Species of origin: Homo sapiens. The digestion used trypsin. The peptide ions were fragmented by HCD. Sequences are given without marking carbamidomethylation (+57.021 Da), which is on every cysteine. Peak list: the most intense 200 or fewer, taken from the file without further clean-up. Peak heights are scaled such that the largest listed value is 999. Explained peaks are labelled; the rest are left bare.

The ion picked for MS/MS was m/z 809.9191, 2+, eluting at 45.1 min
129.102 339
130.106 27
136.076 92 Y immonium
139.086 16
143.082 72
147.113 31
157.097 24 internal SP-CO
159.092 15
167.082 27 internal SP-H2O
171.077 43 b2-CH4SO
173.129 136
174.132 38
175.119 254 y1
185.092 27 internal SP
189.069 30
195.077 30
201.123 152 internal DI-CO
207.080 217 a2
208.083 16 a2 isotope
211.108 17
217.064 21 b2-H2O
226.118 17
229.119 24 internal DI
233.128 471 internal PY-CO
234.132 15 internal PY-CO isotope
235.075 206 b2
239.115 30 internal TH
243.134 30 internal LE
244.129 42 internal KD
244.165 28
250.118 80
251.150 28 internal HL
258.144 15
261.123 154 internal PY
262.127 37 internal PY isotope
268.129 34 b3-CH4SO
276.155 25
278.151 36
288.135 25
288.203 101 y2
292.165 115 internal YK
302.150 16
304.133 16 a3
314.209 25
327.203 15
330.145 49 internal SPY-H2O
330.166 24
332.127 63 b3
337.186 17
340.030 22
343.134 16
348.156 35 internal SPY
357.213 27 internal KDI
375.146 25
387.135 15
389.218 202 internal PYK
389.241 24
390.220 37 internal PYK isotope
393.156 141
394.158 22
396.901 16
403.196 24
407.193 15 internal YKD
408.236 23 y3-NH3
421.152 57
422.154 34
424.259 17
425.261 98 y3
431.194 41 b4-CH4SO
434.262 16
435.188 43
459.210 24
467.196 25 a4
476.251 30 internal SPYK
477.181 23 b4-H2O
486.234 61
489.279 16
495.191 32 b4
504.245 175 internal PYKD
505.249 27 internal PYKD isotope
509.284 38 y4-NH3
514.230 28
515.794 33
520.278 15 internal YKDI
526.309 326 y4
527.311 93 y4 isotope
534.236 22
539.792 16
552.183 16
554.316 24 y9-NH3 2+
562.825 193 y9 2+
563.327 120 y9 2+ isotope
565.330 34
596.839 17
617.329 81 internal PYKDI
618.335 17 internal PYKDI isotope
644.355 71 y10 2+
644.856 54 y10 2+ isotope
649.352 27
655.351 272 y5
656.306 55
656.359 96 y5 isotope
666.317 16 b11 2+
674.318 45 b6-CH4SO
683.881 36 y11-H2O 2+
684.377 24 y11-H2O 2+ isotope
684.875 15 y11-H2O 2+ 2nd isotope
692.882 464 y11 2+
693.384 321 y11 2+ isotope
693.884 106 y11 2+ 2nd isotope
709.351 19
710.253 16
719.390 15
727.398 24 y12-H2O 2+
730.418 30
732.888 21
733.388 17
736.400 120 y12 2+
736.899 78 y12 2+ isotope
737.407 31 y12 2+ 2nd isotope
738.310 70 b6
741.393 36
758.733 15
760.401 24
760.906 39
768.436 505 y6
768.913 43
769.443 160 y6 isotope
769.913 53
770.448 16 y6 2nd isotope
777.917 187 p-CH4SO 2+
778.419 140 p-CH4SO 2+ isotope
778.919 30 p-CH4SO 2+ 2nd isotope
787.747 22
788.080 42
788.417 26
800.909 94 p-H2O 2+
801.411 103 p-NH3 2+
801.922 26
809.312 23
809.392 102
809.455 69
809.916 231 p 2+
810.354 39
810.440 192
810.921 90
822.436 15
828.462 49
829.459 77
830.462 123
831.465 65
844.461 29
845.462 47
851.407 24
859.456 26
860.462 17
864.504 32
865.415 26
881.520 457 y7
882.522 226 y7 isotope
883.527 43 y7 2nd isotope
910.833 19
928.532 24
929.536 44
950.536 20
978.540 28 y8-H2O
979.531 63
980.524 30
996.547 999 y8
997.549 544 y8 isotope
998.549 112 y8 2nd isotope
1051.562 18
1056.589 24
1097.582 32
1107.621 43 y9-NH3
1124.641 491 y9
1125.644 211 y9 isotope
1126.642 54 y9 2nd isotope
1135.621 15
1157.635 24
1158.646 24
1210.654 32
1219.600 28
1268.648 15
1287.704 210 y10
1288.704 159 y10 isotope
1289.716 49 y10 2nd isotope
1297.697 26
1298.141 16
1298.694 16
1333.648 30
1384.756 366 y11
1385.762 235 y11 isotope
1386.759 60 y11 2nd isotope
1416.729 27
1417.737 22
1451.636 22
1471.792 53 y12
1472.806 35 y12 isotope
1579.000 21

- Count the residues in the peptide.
  It contains 13 residues.

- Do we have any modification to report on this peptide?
  Yes, it is modified: oxidation on M1.

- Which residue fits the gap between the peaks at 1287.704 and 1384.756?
  The distance between the peaks is 97.052, which fits the residue mass of proline (P), 97.053.

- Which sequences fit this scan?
  M(ox)SPYKDILETHLR [99%]

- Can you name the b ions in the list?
  b2, b3, b4, b6 and b11.

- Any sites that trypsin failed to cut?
  1 missed: after K5.

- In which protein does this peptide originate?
  DNA-dependent protein kinase catalytic subunit (PRKDC, P78527), residues 1408 to 1420.